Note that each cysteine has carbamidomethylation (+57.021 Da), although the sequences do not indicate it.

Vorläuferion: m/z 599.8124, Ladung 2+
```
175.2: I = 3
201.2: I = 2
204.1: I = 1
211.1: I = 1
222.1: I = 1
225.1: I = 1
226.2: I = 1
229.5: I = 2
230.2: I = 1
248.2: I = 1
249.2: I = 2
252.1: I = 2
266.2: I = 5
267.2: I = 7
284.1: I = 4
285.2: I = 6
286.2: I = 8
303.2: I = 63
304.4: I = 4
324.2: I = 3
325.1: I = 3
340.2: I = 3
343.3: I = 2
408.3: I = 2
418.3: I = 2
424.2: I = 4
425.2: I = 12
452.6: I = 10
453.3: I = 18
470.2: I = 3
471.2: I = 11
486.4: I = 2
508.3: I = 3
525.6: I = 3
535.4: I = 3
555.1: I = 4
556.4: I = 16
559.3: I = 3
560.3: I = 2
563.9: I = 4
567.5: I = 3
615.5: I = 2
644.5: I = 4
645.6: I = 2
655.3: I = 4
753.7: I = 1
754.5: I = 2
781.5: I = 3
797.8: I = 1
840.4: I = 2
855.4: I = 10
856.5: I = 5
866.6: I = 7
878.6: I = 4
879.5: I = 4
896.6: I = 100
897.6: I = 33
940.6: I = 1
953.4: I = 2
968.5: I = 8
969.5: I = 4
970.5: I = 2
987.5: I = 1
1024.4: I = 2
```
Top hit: [Acetyl]-SVIGRPEDQR
Est. probability: 0.85
Could also be: other - 0.15
Chemical formula: C49H83N17O18
Cleavages seen: 5 of 9
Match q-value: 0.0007
Protein match: Large ribosomal subunit protein uL30 (rpmD, P19947)
Neutral mass: 1197.610 Da
Stretches of unproven order: V2-R5, P6-E7
Marked peaks: y(1) at 175.2 | y(2)-H2O at 285.2 | y(2)-NH3 at 286.2 | y(2) at 303.2 | b(3)-H2O at 324.2 | y(3) at 418.3 | y(9)++ at 535.4 | y(5) at 644.5 | y(5) 13C at 645.6 | b(7) at 781.5 | b(8)-H2O at 878.6 | b(8) at 896.6 | b(8) 13C at 897.6

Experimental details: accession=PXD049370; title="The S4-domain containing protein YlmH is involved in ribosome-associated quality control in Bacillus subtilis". Origin (species): Bacillus subtilis subsp. subtilis str. 168. Sample details: strain: 168; material: cells; medium: LB; extract: anti-FLAG affinity pull-down, in-gel tryptic digest. The peptides come from proteins digested with trypsin. Mass spectrometer used: Q Exactive Plus. Low-resolution MS/MS; allow 0.5 m/z on fragment masses.